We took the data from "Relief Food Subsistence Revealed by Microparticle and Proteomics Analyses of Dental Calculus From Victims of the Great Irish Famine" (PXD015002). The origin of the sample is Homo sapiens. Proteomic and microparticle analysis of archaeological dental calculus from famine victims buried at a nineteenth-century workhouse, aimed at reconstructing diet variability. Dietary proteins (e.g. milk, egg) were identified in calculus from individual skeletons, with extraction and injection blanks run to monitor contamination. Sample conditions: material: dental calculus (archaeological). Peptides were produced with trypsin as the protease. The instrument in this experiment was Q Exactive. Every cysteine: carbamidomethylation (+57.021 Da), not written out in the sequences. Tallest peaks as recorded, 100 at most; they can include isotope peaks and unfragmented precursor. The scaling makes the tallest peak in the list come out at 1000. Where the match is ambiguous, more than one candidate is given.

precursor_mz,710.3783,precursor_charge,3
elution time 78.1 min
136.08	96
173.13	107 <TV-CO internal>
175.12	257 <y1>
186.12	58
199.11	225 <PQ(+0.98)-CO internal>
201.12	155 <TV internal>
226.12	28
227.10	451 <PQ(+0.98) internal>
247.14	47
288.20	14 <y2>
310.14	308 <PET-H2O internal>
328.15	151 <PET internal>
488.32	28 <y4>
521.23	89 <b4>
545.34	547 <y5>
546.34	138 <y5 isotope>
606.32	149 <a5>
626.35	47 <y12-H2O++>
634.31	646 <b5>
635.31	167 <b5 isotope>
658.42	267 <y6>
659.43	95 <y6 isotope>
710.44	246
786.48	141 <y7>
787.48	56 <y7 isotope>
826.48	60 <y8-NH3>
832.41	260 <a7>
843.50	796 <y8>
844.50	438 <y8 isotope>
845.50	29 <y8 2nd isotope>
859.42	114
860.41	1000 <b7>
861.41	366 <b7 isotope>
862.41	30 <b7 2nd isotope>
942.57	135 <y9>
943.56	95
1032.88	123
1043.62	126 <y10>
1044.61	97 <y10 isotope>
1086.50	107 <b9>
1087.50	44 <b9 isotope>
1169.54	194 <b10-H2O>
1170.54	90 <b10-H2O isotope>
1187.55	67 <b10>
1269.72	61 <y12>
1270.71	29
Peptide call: RFCGLPQ(+0.98)PETVGQLGTVLR (98%)
Mods: deamidation on Q7; Monoisotopic mass: 2128.1099 Da; Mass error: +1.5 ppm; Explained intensity: 90%; Bond coverage: 12 of 18; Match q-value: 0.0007; Species: Homo sapiens; Precursor neutral mass: 2128.113 Da